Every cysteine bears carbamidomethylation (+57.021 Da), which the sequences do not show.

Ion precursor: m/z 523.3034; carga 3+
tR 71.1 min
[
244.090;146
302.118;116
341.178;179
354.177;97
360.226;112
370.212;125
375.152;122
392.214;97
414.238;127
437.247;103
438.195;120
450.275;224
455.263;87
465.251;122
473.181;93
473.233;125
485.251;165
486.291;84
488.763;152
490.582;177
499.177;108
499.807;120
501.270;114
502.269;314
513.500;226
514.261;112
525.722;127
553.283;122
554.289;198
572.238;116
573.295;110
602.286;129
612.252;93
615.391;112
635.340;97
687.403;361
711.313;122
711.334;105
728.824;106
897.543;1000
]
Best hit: TVVNSAVPIDVINVK
Conf.: 90%
Could also be: nothing close
Mods: none; Molecular formula: C70H122N18O22; Calculated monoisotopic mass: 1566.8981 Da; Precursor error: -6.2 ppm; Intensity explained: 27%
Matched peaks:
y8: 897.54
y6: 687.40
b4: 414.24
b5: 501.27
y3: 360.23

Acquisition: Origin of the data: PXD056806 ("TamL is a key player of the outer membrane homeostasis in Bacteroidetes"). The analysed material came from Flavobacterium johnsoniae. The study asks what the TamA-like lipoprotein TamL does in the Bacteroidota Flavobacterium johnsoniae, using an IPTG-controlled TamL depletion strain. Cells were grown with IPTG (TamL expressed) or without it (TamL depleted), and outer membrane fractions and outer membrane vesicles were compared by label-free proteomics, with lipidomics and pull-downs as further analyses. Sample details: medium: CYE medium. Cleaved with trypsin. The mass spectrometer used for acquisition was timsTOF Pro.